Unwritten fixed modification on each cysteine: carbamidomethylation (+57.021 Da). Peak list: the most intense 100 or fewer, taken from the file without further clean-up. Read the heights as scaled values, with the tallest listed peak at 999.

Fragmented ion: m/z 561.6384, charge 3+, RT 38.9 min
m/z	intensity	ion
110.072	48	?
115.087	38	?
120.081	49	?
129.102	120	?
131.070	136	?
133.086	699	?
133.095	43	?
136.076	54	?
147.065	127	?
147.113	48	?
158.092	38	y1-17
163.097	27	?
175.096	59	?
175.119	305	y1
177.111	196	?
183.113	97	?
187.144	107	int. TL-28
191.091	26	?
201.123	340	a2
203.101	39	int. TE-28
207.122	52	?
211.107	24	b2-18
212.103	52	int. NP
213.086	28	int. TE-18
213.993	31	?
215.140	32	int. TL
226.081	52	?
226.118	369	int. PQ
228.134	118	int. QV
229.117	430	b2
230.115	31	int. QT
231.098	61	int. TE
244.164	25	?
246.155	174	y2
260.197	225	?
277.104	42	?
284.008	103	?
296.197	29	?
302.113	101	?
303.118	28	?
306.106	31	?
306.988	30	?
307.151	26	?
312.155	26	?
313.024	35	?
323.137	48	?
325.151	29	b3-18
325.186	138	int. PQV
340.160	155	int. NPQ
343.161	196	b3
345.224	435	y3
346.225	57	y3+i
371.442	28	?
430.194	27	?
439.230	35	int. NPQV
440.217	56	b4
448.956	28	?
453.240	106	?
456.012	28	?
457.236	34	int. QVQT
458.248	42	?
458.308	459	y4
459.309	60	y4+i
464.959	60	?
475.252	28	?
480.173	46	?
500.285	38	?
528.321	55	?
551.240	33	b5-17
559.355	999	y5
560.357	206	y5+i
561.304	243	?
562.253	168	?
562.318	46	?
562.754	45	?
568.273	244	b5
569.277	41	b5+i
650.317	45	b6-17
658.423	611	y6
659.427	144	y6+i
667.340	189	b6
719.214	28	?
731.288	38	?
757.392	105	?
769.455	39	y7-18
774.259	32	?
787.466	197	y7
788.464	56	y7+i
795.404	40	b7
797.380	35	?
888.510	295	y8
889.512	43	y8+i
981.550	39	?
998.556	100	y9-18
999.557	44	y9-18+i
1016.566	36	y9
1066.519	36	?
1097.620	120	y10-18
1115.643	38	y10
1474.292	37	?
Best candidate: VENPQVQTEVTLVAR
Confidence: 99%
Also possible: none found
Modifications: none | Formula: C72H123N21O25 | Intensity explained: 65% | Cleavages seen: 13 of 14

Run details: Organism(s): Homo sapiens. Fragmentation by HCD.